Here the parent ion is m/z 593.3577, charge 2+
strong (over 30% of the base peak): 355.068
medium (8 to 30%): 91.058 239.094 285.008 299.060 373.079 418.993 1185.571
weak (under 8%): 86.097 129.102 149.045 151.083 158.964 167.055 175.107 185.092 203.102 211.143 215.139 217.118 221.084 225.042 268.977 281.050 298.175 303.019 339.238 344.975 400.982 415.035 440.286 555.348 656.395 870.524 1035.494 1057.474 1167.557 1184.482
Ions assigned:
m/z 217.12: y(2)
m/z 555.35: y(5)
m/z 656.40: y(6)
m/z 870.52: y(8)
m/z 203.10: b(2)
m/z 440.29: y(4)-18
m/z 185.09: b(2)-18
m/z 298.18: b(3)-18
m/z 175.11: a(2)
m/z 86.10: imm L/I
Likeliest peptide: TTLTLTPLKPT [fairly confident]
Chemical formula: C54H96N12O17 | Calculated monoisotopic mass: 1184.7016 Da | Mass error: -0.7 ppm | Precursor neutral mass: 1184.701 Da | Peptide ends: one end was not made by the enzyme | Order not shown by the fragments: T4-L5, P7-K9, P10-T11

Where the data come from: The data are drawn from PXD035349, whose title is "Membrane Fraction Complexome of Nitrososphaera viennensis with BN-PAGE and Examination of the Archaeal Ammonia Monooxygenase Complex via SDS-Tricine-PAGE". The sample was prepared from Nitrososphaera viennensis EN76. The study characterises the membrane protein complexes of the ammonia-oxidizing archaeon Nitrososphaera viennensis to determine the subunit composition of the ammonia monooxygenase (AMO) complex. Membrane proteins from bioreactor-grown cells were separated by blue native PAGE, and gel bands were analysed by proteomics. The main AMO band was further resolved by SDS-Tricine-PAGE, and an AmoC band was digested with trypsin, chymotrypsin or GluC to distinguish AmoC homologs. Sample conditions: strain: EN76; material: membrane fraction; medium: freshwater medium with ammonium chloride and pyruvate; setting: continuous bioreactor culture; extract: n-dodecyl-beta-D-maltoside solubilised membrane proteins, gel bands. Digestion: trypsin. Spectrometer: Q Exactive HF. Peaks come from MaxQuant's processed lists, in which most multiply charged fragments are given as 1+.